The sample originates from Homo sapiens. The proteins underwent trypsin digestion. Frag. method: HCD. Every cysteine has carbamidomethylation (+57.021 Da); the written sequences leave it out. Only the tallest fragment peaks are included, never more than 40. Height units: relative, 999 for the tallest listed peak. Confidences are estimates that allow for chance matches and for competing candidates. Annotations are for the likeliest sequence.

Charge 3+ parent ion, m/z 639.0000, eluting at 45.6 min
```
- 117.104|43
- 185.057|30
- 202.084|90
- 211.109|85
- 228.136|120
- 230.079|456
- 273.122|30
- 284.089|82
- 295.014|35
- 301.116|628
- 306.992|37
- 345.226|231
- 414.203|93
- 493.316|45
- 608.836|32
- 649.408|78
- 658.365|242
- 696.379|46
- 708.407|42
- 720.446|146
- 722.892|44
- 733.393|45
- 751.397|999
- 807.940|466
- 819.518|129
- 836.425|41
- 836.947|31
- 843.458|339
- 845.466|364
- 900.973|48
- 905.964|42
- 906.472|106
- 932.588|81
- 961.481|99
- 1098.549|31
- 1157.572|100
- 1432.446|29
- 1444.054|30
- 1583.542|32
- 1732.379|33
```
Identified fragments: y3 +LGR (345.226), y7 (733.393), y9 +PM (961.481), y11^2 +RV (608.836), y12^2 +V (658.365), y13^2 +E (722.892), y14^2 +G (751.397), y15^2 +I (807.940), y16^2 +A (843.458), y17^2 +D (900.973), b2 +ND (230.079), b3 +A (301.116), b4 +I (414.203), b3-17 (284.089), a2 (202.084), a3 (273.122)
Top candidate: NDAIGEVRVPMSSVDLGR
Certainty: 99%
Molecular formula: C79H135N25O28S
Precursor mass error: +8.0 ppm
Cleavages seen: 10 of 17
Protein: Synaptotagmin-5 (SYT5, O00445)
Location: 204-221
Observed mass: 1913.978 Da